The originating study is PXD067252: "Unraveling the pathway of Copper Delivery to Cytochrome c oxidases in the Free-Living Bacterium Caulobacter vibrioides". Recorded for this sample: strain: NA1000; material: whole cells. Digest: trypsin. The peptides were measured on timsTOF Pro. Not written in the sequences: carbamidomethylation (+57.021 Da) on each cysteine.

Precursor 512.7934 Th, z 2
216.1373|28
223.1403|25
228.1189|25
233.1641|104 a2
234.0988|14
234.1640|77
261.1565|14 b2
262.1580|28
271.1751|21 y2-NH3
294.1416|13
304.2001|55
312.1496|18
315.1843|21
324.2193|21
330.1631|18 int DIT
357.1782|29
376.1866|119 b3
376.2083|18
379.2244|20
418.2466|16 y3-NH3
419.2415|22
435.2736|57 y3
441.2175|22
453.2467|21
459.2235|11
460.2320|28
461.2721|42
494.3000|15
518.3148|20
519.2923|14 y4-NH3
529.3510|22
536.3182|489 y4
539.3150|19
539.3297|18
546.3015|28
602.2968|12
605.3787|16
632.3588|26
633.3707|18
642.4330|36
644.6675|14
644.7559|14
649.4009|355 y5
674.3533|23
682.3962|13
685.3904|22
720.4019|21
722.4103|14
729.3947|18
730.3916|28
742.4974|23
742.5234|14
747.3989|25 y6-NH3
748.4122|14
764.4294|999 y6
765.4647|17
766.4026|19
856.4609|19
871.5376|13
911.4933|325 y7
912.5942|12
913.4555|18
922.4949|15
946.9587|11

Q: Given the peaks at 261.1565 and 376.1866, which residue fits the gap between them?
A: A difference of 115.0301 is observed; it matches aspartate (D), residue mass 115.0269.

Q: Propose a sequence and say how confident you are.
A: LFDITFIR
Confidence in the match: near certain
Close rivals: n/a

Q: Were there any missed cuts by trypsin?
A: Zero.

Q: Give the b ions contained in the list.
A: b2 and b3.

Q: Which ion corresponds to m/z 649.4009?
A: It is y5 at m/z 649.4009: the last 5 residues (ITFIR), charge 1+.